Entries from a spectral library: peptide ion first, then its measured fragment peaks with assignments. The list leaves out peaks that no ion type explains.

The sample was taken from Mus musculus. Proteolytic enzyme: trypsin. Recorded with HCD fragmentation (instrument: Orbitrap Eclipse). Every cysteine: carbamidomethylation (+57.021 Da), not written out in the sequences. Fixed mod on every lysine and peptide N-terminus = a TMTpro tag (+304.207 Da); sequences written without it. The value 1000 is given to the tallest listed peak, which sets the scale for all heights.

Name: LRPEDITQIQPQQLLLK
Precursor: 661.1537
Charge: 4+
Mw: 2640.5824
mass_to_charge: [305.215,354.177,451.320,458.265,467.261,556.325,564.404,565.331,620.354,629.359,629.861,677.487,685.902,686.403,749.930,750.432,790.571,915.521,918.629,1257.709,1258.712,1370.793,1371.795,1498.850,1499.853]
RelativeIntensity: [75,372,927,111,67,63,641,90,77,635,774,307,309,426,621,1000,112,45,51,80,101,64,82,55,81]
label: ["whole tag","int. QPQ","y1","b5^2","int. QIQP","b7-H2O^2","y2","b7^2","b8-H2O^2","b8^2","b8^2+i","y3","b9^2","b9^2+i","b10^2","b10^2+i","y4","b5","y5","b8","b8+i","b9","b9+i","b10","b10+i"]
Reliability: confident

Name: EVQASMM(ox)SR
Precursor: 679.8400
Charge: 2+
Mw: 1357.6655
mass_to_charge: [158.092,175.119,245.125,262.151,406.262,434.257,505.330,533.325,563.261,633.389,634.297,647.840,661.384,670.834,732.421,762.356,791.458,801.441,819.452,861.424,925.422,932.481,950.492,1033.528,1166.543]
RelativeIntensity: [15,46,27,32,21,78,20,43,14,14,20,1000,49,10,41,24,19,22,55,79,16,15,26,12,17]
label: ["y1-NH3","y1","y2-NH3","y2","a1","b1","a2","b2","y5-CH4SO","a3","y6-CH4SO","parent-CH4SO^2","b3","parent-H2O^2","b4","y7-CH4SO","a5","b5-H2O","b5","y8-CH4SO","y8","b6-H2O","b6","b7-CH4SO","b8-H2O"]
Reliability: confident